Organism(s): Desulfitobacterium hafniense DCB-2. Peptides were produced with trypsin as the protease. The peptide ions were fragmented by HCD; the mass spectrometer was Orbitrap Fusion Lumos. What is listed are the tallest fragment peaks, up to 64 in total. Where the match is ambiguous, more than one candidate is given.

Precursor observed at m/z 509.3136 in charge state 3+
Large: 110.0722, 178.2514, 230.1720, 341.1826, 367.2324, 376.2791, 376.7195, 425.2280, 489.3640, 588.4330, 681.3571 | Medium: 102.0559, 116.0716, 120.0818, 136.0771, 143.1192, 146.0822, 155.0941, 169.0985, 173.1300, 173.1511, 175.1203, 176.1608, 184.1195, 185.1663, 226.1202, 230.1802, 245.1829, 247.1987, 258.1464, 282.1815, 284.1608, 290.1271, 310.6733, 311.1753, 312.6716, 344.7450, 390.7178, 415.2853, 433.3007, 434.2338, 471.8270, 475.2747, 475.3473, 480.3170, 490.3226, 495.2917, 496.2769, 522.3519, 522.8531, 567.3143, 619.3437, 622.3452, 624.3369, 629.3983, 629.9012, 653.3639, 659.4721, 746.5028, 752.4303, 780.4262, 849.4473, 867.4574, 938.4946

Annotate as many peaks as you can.
- 102.0559: imm(E)
- 110.0722: imm(H)
- 184.1195: b1^2+
- 230.1720: whole tag
- 245.1829: y2^2+
- 258.1464: int(VSA)
- 284.1608: b3^2+
- 312.6716: b4^2+
- 341.1826: b5^2+
- 367.2324: b1
- 376.2791: y1
- 390.7178: b6^2+
- 425.2280: b7-H2O^2+
- 434.2338: b7^2+
- 480.3170: y8^2+
- 489.3640: y2
- 496.2769: b2
- 567.3143: b3
- 588.4330: y3
- 624.3369: b4
- 653.3639: a5
- 659.4721: y4
- 681.3571: b5
- 746.5028: y5
- 752.4303: a6
- 780.4262: b6
- 849.4473: b7-H2O
- 867.4574: b7
- 938.4946: b8

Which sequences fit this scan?
[TMT6plex]-HEAGGVSAVLK[TMT6plex]
Confidence: 99%
Close rivals: none in contention

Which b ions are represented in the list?
b1, b2, b3, b4, b5, b6, b7 and b8.

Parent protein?
Dihydroxy-acid dehydratase (ilvD, B8FU95), residues 315 to 325.